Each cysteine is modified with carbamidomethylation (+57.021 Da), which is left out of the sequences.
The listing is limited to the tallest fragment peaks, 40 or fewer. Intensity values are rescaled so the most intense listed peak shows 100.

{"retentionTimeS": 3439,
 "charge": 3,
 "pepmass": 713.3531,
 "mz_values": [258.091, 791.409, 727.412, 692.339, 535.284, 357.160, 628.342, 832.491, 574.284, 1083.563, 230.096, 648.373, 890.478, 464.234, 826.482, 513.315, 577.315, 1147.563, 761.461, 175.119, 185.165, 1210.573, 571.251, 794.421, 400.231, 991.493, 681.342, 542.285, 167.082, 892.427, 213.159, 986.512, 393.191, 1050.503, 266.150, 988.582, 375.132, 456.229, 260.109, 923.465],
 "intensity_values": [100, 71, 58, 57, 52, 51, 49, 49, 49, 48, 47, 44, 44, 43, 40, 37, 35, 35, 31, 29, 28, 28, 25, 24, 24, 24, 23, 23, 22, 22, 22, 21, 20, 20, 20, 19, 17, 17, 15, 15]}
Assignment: VIMQDFTGVPCVVDLAAM[Oxidation]R, firm, 99%
Theoretical neutral mass: 2137.0370 Da
Source protein: Aconitate hydratase A (acnA, Q0RP21)
Location: 79-97
Order taken from the database: V1-I2, M3-G8, A17-M18
Assignments:
175.119 y1
185.165 a2
213.159 b2
357.160 internal VPC
375.132 internal MQD
393.191 y3
400.231 y4-CH4SO
456.229 internal VPCV
464.234 y4
513.315 y5-CH4SO
542.285 y10-CH4SO++
571.251 internal PCVVD
574.284 y10++
577.315 y5
628.342 y6-CH4SO
692.339 y6
727.412 y7-CH4SO
791.409 y7
826.482 y8-CH4SO
890.478 y8
892.427 b8
986.512 y9-CH4SO
991.493 b9
1050.503 y9
1083.563 y10-CH4SO
1147.563 y10

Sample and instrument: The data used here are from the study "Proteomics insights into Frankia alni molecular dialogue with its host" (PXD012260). The sample is from Frankia alni ACN14a. Experimental condition: strain: ACN14a. Proteins were subjected to digestion with trypsin. Analysis was carried out on Q Exactive.